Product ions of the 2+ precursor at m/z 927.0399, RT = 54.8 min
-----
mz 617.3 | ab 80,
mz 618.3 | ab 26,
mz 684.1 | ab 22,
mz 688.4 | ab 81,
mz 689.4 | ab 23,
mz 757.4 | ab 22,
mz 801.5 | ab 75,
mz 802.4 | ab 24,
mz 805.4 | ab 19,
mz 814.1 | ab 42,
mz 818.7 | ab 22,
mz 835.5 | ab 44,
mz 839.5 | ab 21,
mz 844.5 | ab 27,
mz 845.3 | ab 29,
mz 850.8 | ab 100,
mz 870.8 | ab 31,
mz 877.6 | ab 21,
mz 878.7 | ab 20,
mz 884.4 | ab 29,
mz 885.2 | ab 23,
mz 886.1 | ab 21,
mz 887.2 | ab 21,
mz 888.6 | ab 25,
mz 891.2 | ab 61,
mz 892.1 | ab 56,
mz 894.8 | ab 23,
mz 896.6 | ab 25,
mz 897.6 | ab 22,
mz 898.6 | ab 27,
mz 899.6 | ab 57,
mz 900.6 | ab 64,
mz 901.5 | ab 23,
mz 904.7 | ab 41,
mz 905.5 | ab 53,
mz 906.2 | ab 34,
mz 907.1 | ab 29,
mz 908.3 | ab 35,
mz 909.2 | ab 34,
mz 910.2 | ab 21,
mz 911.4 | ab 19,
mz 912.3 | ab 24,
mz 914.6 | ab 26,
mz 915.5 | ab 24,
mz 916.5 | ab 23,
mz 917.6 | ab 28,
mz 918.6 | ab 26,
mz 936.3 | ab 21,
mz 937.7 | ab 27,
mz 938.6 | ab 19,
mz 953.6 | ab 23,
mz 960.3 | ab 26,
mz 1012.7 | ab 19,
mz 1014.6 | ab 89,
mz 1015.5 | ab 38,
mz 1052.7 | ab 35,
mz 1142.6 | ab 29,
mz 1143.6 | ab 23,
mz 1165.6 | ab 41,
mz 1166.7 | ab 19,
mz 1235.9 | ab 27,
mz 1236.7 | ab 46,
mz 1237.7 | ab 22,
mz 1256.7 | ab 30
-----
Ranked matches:
#1 LLIEQNKNVIAPLMTR - almost certain
Modified residues: none
Formula: C82H145N23O23S
Precursor mass error: +2.6 ppm
Cleavages seen: 9 of 15
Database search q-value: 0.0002
Neutral mass: 1852.065 Da
Peaks accounted for:
617.3  y5
618.3  y5 M+1
688.4  y6
689.4  y6 M+1
757.4  y13²⁺
801.5  y7
802.4  y7 M+1
814.1  y14²⁺
839.5  b7
900.6  y8
901.5  y8 M+1
953.6  b8
1014.6  y9
1015.5  y9 M+1
1052.7  b9
1142.6  y10
1143.6  y10 M+1
1165.6  b10
1166.7  b10 M+1
1236.7  b11
1237.7  b11 M+1
1256.7  y11

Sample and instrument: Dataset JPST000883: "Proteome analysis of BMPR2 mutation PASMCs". The sample was taken from Mus musculus. Experimental condition: material: pulmonary artery smooth muscle cells; treatment: hypoxia. Proteins were subjected to digestion with trypsin. Data were collected on Orbitrap Fusion ETD. Fragment m/z values are accurate only to about 0.5.